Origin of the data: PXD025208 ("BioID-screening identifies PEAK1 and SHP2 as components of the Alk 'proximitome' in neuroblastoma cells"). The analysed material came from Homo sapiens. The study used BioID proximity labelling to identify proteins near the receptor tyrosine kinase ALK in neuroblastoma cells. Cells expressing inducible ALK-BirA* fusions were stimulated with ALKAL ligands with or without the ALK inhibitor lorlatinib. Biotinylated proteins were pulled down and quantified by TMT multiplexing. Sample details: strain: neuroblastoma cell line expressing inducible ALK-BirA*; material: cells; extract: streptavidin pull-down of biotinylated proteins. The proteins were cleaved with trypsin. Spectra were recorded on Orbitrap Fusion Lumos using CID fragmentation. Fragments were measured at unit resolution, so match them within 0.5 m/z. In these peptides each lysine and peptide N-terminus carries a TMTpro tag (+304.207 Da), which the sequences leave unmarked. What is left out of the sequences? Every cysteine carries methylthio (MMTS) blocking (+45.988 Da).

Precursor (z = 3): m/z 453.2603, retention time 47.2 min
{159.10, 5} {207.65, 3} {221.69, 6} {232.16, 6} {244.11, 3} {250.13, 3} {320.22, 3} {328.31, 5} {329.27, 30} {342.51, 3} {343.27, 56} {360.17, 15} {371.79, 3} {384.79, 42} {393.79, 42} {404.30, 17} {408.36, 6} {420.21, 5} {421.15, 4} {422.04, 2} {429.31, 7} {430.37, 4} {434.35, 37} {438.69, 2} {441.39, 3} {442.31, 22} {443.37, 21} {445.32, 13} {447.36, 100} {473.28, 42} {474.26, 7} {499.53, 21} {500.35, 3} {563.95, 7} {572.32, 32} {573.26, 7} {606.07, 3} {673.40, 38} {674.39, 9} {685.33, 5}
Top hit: HGWTVLQGR [0.99]
Molecular formula: C55[13C]7H97N17[15N]2O15; Calculated monoisotopic mass: 1356.7587 Da; Error: +0.3 ppm; Explained intensity: 75%; Cleavages seen: 7 of 8; Protein match: ALK tyrosine kinase receptor (ALK, Q9UM73); Residues: 384-392; Protein's organism: Homo sapiens; Observed mass: 1356.759 Da; Order not shown by the fragments: G8-R9
Interpreted peaks: [(447.36, "precursor-H2O+++"), (343.27, "b3++"), (473.28, "y4"), (384.79, "b4-H2O++"), (393.79, "b4++"), (673.40, "y6"), (434.35, "b5-H2O++"), (572.32, "y5"), (442.31, "b1"), (360.17, "y3"), (674.39, "y6 isotope"), (474.26, "y4 isotope"), (573.26, "y5 isotope"), (563.95, "b7++"), (221.69, "b1++"), (232.16, "y2"), (159.10, "Imm-W"), (685.33, "b3"), (250.13, "b2++")]